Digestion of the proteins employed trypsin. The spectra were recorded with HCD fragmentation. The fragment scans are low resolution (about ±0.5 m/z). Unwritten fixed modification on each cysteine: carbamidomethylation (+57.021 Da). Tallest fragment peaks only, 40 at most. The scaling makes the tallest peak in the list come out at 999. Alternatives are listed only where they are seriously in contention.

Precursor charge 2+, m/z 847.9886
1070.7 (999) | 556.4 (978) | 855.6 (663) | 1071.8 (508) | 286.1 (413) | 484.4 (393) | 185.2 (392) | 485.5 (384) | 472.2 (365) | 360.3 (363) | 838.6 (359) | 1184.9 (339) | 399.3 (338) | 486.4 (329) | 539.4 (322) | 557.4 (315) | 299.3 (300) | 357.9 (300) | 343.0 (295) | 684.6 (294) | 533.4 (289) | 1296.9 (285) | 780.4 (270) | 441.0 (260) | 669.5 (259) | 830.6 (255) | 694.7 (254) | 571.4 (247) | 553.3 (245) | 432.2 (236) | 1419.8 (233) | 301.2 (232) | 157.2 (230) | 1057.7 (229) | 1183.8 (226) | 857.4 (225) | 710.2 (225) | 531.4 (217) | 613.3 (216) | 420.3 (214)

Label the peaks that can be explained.
y10 = 1070.7, y5 = 556.4, y8 = 855.6, y10 iso1 = 1071.8, b3 = 286.1, y3 = 360.3, b4 = 399.3, y5 iso1 = 557.4, a7 = 684.6, y12 = 1296.9, y7-H2O = 780.4, y6 = 669.5, b2 = 157.2, y11 = 1183.8

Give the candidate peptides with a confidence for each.
GVELLLSQGELPVNVK
Confidence: 0.99
Other possibilities: -

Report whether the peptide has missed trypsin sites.
Count: 0.

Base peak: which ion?
m/z 1070.7 = y10; the last 10 residues (SQGELPVNVK), charge 1+.

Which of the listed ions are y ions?
y3, y5, y6, y8, y10, y11 and y12.

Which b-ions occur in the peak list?
b2, b3 and b4.